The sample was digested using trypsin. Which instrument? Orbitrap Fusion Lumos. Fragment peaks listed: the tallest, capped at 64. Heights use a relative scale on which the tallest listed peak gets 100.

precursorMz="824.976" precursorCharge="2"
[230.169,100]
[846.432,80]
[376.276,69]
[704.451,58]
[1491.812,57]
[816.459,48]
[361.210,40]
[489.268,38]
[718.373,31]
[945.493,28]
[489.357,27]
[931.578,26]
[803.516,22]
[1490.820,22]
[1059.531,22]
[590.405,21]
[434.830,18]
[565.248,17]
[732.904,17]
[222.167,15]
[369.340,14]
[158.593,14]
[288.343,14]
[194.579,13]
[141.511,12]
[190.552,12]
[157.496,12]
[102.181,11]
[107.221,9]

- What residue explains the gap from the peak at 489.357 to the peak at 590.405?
  The spacing of 101.048 matches threonine (T), whose residue mass is 101.048.

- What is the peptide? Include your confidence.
  [TMT6plex]-MQTQQVNTLK[TMT6plex] (high, 99%)

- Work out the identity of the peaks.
  y1+ (376.28), y2+ (489.36), y3+ (590.41), y4+ (704.45), y5+ (803.52), y6+ (931.58), b1+ (361.21), b2+ (489.27), b4+ (718.37), b5+ (846.43), b6+ (945.49), b7+ (1059.53), parent-NH3++ (816.46), whole tag (230.17)

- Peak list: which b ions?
  b1, b2, b4, b5, b6 and b7.

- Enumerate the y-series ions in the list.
  y1, y2, y3, y4, y5 and y6.

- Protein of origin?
  Rho-associated protein kinase 2 (ROCK2, A0ABI7XUY4), residues 812 to 821.

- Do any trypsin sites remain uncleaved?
  No missed cleavages.